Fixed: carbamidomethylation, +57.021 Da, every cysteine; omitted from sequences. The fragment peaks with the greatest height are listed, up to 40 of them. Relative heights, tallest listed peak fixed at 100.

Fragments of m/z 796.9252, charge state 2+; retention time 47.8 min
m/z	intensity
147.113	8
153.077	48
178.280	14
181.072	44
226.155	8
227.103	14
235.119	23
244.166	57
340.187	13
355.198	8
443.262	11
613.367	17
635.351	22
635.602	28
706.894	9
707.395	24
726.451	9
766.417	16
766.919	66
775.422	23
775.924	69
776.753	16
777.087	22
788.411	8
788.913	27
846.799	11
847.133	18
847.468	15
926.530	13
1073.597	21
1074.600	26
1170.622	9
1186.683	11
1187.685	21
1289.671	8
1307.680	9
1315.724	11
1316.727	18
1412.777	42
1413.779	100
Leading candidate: [Carbamyl]-HPELFEALGIAQPK [very likely, 90%]
PTMs: carbamylation on the N-terminus | Molecular formula: C73H113N19O21 | Mass error: +0.0 ppm | Share of listed intensity explained: 39% | Bond coverage: 10 of 13
Interpreted peaks:
y1	147.113
a1	153.077
b1	181.072
y2-H2O	226.155
y2	244.166
internal PEL	340.187
y3-NH3	355.198
y4	443.262
y6	613.367
y13(2+)	706.894
y7	726.451
parent-NH3(2+)	788.411
y9	926.530
y10	1073.597
y10+i	1074.600
y11	1186.683
y12	1315.724
y13	1412.777

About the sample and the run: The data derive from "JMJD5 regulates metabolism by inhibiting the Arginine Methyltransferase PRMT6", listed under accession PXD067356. Organisms in this study: Homo sapiens and Mus musculus. The sample: genotype: JMJD5 catalytically dead mutant. Protease used: trypsin. Note that the data were acquired on Orbitrap Fusion Lumos with HCD fragmentation.